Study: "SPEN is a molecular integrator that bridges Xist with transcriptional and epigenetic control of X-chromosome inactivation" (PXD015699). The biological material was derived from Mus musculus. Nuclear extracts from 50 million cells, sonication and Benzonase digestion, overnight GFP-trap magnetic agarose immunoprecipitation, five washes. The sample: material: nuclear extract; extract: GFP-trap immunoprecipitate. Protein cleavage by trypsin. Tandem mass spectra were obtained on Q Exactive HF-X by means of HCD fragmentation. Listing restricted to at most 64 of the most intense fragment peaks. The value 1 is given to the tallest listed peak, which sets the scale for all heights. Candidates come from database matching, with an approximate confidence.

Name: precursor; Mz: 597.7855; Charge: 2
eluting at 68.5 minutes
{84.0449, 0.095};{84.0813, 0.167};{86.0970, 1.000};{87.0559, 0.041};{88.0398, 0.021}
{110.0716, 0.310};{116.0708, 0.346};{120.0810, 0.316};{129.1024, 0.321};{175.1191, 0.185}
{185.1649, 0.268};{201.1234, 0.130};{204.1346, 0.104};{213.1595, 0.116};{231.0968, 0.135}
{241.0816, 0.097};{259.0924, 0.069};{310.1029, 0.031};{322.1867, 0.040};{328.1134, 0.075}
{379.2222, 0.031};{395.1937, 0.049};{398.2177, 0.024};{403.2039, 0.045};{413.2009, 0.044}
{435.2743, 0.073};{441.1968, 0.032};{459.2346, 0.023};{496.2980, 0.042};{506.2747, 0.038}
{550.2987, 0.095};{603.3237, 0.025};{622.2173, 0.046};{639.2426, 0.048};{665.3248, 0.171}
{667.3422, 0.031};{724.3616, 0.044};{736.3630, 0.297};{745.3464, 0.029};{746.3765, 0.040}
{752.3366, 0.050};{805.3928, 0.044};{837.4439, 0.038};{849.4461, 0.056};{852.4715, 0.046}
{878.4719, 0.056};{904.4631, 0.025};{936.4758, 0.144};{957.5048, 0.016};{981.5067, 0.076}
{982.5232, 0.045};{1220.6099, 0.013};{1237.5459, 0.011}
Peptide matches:
1. EESLADDLFR, 99%
Calculated monoisotopic mass: 1193.5564 Da
Error: +0.0 ppm
Matched intensity: 53%
Cleavages seen: 8 of 9
Source protein: Nibrin (Nbn, Q9R207)
Protein positions: 734-743
Taxon: Mus musculus
Peaks accounted for:
immonium E-H2O: 84.0449
immonium L/I: 86.0970
immonium D: 88.0398
immonium F: 120.0810
y1: 175.1191
int SL: 201.1234
a2: 231.0968
b2-H2O: 241.0816
b2: 259.0924
y2: 322.1867
b3-H2O: 328.1134
y3: 435.2743
b4-H2O: 441.1968
y4: 550.2987
y5: 665.3248
y6: 736.3630
y7: 849.4461
y8: 936.4758